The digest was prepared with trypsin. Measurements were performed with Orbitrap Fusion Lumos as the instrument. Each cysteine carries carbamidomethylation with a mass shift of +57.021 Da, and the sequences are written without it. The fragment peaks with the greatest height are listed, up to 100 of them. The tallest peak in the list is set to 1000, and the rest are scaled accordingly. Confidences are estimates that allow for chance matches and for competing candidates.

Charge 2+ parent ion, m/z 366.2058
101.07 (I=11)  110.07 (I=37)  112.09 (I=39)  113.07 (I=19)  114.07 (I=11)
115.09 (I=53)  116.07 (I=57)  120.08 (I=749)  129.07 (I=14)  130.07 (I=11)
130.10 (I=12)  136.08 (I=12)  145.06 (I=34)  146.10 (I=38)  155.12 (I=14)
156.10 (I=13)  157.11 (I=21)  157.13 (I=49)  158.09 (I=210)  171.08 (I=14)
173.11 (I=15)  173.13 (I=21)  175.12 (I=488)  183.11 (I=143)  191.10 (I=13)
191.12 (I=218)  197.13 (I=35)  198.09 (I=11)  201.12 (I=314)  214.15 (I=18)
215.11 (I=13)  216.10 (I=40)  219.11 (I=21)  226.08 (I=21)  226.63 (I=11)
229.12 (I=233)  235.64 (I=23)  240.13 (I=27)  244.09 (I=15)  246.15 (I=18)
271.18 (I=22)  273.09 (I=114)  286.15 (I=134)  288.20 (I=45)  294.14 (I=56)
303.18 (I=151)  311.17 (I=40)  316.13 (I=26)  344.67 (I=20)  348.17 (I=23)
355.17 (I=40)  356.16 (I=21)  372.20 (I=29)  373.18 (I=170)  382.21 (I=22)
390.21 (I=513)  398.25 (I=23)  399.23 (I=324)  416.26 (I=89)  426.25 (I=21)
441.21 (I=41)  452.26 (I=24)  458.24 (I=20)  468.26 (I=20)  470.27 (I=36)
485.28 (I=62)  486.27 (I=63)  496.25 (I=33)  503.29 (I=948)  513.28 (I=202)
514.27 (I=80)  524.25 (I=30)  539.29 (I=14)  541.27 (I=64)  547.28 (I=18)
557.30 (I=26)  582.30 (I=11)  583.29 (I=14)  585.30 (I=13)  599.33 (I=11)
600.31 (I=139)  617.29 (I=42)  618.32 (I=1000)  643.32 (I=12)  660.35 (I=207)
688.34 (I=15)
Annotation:
y1+ +R 175.12
y2+ +A 246.15
y3+ +G 303.18
y4+ +S 390.21
y5+ +L 503.29
y6+ +D 618.32
b2+ +ID 229.12
y1-H2O+ 157.11
y1-NH3+ 158.09
y3-NH3+ 286.15
y4-H2O+ 372.20
y4-NH3+ 373.18
y5-H2O+ 485.28
y5-NH3+ 486.27
y6-H2O+ 600.31
a2+ 201.12
int(GA-CO) 101.07
int(GA) 129.07
int(SG) 145.06
int(SGA-H2O) 198.09
int(SGA) 216.10
immonium R-NH3 112.09
Matches:
  IDLSGAR (prob. 60%)
  LDLSGAR (prob. 40%)
Mass alone cannot separate the I and L versions.